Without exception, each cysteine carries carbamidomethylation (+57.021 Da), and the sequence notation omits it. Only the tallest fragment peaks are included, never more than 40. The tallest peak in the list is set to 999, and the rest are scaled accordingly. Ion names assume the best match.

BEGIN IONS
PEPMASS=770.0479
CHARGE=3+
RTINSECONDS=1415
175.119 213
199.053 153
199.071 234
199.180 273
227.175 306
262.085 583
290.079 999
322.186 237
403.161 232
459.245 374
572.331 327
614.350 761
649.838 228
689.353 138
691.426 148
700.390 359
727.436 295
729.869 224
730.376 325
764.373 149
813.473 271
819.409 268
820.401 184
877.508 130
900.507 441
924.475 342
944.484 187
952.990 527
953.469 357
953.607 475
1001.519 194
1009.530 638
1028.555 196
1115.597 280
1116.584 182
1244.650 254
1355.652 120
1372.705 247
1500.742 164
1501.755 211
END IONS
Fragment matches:
175.12  y1+
322.19  y2+
459.25  y3+
572.33  y4+
700.39  y5+
813.47  y6+
900.51  y7+
1028.56  y8+
1115.60  y9+
1244.65  y10+
1372.71  y11+
1500.74  y12+
819.41  y13++
924.48  y15++
952.99  y16++
1009.53  y17++
290.08  b2+
403.16  b3+
1355.65  y11-NH3+
944.48  y16-NH3++
262.09  a2+
1501.76  y12+ M+1
Possible identities:
* CELGPLHQQESQSLQLHFR isolated at M+1 | probable
PTMs: only the fixed ones
Formula: C99H155N31O31S
Bonds covered: 16 of 18
Measured neutral mass: 2307.122 Da (M+1 peak)
Order taken from the database: C1-E2, P5-L6

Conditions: Source species: Homo sapiens. Recorded for this sample: material: extracellular vesicles from monocyte-derived macrophages. Digested with trypsin. For these spectra the fragmentation method was HCD.